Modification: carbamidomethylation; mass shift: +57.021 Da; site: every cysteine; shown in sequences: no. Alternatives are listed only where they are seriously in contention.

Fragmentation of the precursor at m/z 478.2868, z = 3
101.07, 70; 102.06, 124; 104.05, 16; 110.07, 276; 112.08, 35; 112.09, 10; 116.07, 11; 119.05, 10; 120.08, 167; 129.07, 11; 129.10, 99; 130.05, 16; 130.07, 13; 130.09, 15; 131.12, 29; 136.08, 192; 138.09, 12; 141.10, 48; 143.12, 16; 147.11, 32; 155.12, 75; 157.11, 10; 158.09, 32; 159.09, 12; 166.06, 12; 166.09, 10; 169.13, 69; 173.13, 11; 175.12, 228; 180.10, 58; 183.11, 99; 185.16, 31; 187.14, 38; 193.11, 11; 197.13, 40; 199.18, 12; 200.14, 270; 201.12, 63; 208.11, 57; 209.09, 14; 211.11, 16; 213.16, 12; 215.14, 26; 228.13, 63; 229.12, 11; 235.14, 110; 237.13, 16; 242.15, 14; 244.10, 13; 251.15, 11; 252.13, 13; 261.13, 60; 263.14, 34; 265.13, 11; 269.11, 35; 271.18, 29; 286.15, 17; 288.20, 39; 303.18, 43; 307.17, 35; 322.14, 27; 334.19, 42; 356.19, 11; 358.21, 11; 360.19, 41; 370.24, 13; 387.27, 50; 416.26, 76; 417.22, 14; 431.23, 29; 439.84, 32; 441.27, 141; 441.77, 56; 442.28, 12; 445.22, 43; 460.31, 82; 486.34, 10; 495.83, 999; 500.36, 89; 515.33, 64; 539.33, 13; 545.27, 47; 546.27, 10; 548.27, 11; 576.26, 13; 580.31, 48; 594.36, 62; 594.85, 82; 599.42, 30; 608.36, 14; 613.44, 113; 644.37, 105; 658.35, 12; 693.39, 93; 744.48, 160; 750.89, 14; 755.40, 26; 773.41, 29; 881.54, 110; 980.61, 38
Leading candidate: NLQPVHMILVLR
Estimated confidence: 99%
Mods: none
Elemental formula: C65H113N19O15S
Theoretical neutral mass: 1431.8384 Da
Peak identities:
175.12,y1
288.20,y2
387.27,y3
500.36,y4
613.44,y5
744.48,y6
881.54,y7
441.27,y7²⁺
980.61,y8
539.33,y9²⁺
228.13,b2
356.19,b3
157.11,y1-H2O
158.09,y1-NH3
271.18,y2-NH3
370.24,y3-NH3
594.85,y10-NH3²⁺
211.11,b2-NH3
200.14,a2
334.19,internal PVH
101.07,immonium Q
104.05,immonium M
110.07,immonium H
112.09,immonium R-NH3

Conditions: Sample from Homo sapiens. Recorded for this sample: material: colon tissue; method: LC-MS/MS, Q Exactive HF. Fragmentation technique: HCD.